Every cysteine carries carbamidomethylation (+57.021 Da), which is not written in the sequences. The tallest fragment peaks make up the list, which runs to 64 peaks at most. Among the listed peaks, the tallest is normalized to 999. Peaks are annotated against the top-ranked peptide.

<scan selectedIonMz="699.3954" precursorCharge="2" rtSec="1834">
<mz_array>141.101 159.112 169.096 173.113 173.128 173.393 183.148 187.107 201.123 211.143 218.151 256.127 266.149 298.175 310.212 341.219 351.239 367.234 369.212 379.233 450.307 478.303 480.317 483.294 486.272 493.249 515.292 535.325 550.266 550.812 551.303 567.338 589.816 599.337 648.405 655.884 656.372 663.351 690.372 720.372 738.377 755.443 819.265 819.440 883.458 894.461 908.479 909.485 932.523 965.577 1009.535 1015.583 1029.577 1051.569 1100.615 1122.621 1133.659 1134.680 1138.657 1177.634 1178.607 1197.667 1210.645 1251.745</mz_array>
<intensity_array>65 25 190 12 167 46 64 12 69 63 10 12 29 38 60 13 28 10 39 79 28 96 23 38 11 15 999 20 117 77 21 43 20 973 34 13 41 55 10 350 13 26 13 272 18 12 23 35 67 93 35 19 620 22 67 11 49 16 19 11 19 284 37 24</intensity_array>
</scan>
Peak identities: 141.101 [internal PA-28], 169.096 [internal PA], 173.128 [a2], 183.148 [internal IP-28], 201.123 [b2], 211.143 [internal IP], 218.151 [y2], 266.149 [internal PAP], 298.175 [b3], 310.212 [internal PIV], 341.219 [a4], 367.234 [internal PIVG], 369.212 [b4], 379.233 [internal IPAP], 478.303 [internal PAPIV], 480.317 [internal PIVGI], 483.294 [y11-64^2], 493.249 [y5], 515.292 [y11^2], 535.325 [internal PAPIVG], 550.266 [y6], 550.812 [y12^2], 567.338 [y13-64^2], 599.337 [y13^2], 655.884 [y14^2], 656.372 [y8-64], 663.351 [y7], 720.372 [y8], 755.443 [y9-64], 819.440 [y9], 932.523 [y10], 965.577 [y11-64], 1029.577 [y11], 1100.615 [y12], 1197.667 [y13]
Proposed sequence: SIPAPIVGIGGM[+15.9949]AAK (confident)
PTMs: oxidation on M12 | Formula: C62H108N16O18S | Precursor mass error: +1.0 ppm | Matched intensity: 89% | Bonds covered: 11 of 14 | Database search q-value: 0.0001 | Protein match: Peptidase A4 family protein (FEAC_14640, A0A0D8FUN8) | Protein positions: 179-193 | Neutral mass: 1396.776 Da | Order not shown by the fragments: G11-A13, A14-K15

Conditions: The sample originates from Ferrimicrobium acidiphilum DSM 19497. Sample details: run type: fraction series; strain: DSM 19497; material: cells; fraction: basic reverse phase fraction 11. Peptides were produced with trypsin as the protease. Acquisition details: instrument Orbitrap Fusion, fragmentation HCD.